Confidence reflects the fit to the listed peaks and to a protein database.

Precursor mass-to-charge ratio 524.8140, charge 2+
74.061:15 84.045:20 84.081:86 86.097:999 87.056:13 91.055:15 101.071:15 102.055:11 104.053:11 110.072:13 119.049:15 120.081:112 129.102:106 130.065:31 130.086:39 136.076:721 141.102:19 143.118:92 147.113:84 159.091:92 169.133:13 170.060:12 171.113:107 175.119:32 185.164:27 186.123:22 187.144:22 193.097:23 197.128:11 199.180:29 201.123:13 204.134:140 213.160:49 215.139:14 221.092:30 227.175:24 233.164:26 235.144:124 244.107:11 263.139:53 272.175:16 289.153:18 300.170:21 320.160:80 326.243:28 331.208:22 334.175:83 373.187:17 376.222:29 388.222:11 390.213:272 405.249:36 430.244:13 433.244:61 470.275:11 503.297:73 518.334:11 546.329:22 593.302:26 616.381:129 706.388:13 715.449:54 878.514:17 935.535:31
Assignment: LGYVLIWGK (0.99)
Precursor neutral mass: 1047.613 Da
Ion assignments:
74.061 15 unassigned
84.045 20 unassigned
84.081 86 imm(K-NH3)
86.097 999 imm(L/I)
87.056 13 unassigned
91.055 15 unassigned
101.071 15 unassigned
102.055 11 unassigned
104.053 11 unassigned
110.072 13 unassigned
119.049 15 unassigned
120.081 112 unassigned
129.102 106 y1-H2O
130.065 31 unassigned
130.086 39 y1-NH3
136.076 721 imm(Y)
141.102 19 unassigned
143.118 92 a2
147.113 84 y1
159.091 92 imm(W)
169.133 13 unassigned
170.060 12 unassigned
171.113 107 b2
175.119 32 unassigned
185.164 27 internal VL-CO
186.123 22 y2-H2O
187.144 22 unassigned
193.097 23 internal GY-CO
197.128 11 unassigned
199.180 29 internal LI-CO
201.123 13 unassigned
204.134 140 y2
213.160 49 internal VL
215.139 14 unassigned
221.092 30 internal GY
227.175 24 internal LI
233.164 26 unassigned
235.144 124 internal YV-CO
244.107 11 internal WG
263.139 53 internal YV
272.175 16 internal IW-CO
289.153 18 unassigned
300.170 21 internal IW
320.160 80 internal GYV
326.243 28 internal VLI
331.208 22 unassigned
334.175 83 b3
373.187 17 y3-NH3
376.222 29 internal YVL
388.222 11 unassigned
390.213 272 y3
405.249 36 a4
430.244 13 unassigned
433.244 61 b4
470.275 11 internal LIWG
503.297 73 y4
518.334 11 a5
546.329 22 b5
593.302 26 unassigned
616.381 129 y5
706.388 13 unassigned
715.449 54 y6
878.514 17 y7
935.535 31 y8

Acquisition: The peptides result from digestion with trypsin. Spectra were acquired by HCD fragmentation; the instrument was Q Exactive.